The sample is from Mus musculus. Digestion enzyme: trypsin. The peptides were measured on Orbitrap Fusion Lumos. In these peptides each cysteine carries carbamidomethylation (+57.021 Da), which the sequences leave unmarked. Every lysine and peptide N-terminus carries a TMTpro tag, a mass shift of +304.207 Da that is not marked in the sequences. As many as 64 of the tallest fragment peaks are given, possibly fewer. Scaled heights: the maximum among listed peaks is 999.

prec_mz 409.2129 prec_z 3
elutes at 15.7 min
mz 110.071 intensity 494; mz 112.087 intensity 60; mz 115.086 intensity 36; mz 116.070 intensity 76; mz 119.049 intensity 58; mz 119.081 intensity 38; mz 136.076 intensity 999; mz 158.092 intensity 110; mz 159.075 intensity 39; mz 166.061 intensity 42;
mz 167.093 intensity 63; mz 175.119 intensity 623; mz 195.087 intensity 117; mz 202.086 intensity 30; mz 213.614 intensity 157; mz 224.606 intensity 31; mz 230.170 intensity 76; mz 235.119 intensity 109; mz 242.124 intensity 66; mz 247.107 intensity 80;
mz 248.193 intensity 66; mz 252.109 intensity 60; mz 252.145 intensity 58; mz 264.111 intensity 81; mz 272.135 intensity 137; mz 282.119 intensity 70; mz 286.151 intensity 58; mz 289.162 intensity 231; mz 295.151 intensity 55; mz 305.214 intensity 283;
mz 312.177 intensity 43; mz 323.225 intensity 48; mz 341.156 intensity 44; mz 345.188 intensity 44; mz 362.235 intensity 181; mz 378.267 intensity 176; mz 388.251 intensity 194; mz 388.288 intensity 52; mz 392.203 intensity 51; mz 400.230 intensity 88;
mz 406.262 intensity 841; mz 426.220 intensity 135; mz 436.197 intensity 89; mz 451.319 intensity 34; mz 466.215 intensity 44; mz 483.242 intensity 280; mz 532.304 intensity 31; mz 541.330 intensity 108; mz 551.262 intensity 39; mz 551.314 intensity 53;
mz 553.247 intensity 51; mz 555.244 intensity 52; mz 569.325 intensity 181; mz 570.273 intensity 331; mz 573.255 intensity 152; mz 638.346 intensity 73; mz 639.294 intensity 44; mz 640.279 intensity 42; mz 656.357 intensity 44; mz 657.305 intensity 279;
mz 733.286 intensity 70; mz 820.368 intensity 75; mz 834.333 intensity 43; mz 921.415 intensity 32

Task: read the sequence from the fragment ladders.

The precursor at m/z 409.2129, charge 3+, has a neutral mass of 1224.617 Da.

y series from the C-terminal end, starting value H2O + H+ (19.018):
y1 175.119: +156.101 = R
y2 289.162: +114.043 = N
y3 426.220: +137.058 = H
y4 483.242: +57.022 = G
y5 570.273: +87.031 = S
y6 657.305: +87.032 = S
y7 820.368: +163.063 = Y
Last y -> MH+ (whole peptide): 405.26 = T with the terminal +304.21

From a start of one proton (1.007), the b ions read from the N-terminal end:
b1 406.262: +405.255 = T with the terminal +304.21
b2 569.325: +163.063 = Y
b3 656.357: +87.032 = S

The match is the peptide TYSSGHNR. Its calculated mass is 1224.617 Da.

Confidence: 0.99
Explained peaks:
175.119  y1
289.162  y2
426.220  y3
213.614  y3²⁺
483.242  y4
242.124  y4²⁺
570.273  y5
657.305  y6
820.368  y7
406.262  b1
569.325  b2
656.357  b3
158.092  y1-NH3
272.135  y2-NH3
466.215  y4-NH3
553.247  y5-NH3
639.294  y6-H2O
640.279  y6-NH3
551.314  b2-H2O
638.346  b3-H2O
378.267  a1
541.330  a2
167.093  int. GH-CO
195.087  int. GH
252.109  int. HN
282.119  int. SGH
110.071  imm. H
112.087  imm. R-NH3
136.076  imm. Y
305.214  whole tag